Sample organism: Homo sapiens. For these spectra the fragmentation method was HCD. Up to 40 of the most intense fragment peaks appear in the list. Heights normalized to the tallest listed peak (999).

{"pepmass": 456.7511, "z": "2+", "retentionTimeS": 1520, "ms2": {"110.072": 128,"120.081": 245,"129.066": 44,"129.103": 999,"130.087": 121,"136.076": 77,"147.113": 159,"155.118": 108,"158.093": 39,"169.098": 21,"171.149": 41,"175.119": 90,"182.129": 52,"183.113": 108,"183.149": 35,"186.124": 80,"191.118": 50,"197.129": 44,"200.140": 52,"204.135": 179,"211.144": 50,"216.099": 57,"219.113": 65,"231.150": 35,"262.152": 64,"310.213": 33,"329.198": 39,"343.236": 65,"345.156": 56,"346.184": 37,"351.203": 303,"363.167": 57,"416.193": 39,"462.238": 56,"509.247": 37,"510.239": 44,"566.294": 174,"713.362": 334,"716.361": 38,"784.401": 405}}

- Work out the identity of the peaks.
  - y1 +K, 147.113
- y2 +G, 204.135
- y3 +F, 351.203
- y5 +SQ, 566.294
- y6 +F, 713.362
- y7 +A, 784.401
- b2 +KA, 200.140
- y1-H2O, 129.103
- y1-NH3, 130.087
- y2-H2O, 186.124
- y4-NH3, 462.238
- b2-H2O, 182.129
- b2-NH3, 183.113
- b3-H2O, 329.198
- b6-H2O^2, 346.184
- int(AF-CO), 191.118
- int(SQ), 216.099
- int(AF), 219.113
- int(FSQ-H2O), 345.156
- int(FSQ), 363.167
- int(FSQF), 510.239
- immonium F, 120.081

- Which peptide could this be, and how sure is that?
  KAFSQFGK, probability 0.99

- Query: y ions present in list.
  y1, y2, y3, y5, y6 and y7.

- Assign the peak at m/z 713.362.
  It is y6 at m/z 713.362: the last 6 residues (FSQFGK), charge 1+.